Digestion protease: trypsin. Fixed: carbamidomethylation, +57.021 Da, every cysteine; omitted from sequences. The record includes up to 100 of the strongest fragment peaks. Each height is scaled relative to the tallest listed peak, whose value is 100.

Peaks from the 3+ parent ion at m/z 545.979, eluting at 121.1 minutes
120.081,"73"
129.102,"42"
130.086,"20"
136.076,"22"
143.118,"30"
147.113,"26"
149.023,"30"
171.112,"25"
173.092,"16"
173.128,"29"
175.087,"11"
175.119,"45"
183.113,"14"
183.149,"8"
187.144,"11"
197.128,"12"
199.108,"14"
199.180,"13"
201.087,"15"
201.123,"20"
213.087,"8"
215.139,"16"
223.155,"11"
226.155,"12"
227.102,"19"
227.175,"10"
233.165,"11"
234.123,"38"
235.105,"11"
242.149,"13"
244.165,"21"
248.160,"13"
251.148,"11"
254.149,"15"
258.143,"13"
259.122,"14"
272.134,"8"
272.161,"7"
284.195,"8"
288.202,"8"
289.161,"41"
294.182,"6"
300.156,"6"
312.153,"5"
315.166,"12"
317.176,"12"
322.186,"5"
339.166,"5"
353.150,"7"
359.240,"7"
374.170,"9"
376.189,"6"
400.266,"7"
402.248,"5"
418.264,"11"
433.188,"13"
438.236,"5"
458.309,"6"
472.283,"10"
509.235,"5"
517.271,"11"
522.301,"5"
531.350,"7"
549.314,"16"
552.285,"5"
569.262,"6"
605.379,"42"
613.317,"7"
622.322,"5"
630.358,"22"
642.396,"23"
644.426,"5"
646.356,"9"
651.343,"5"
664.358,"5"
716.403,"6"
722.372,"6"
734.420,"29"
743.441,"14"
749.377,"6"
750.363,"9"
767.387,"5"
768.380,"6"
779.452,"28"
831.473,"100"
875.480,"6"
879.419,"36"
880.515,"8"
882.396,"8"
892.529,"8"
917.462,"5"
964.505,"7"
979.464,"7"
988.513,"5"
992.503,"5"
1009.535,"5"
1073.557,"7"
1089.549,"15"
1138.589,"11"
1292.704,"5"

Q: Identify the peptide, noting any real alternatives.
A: TNHIFHEIILGLTK [confident, 98%]

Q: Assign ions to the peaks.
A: y1 = 147.113; y2 = 248.160; y4 = 418.264; y5 = 531.350; y6 = 644.426; y11++ = 642.396; b3 = 353.150; b5 = 613.317; b6 = 750.363; b7 = 879.419; b8 = 992.503; y1-H2O = 129.102; y1-NH3 = 130.086; y4-NH3++ = 201.123; a6 = 722.372; a8 = 964.505; imm F = 120.081

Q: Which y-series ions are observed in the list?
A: y1, y2, y4, y5, y6 and y11.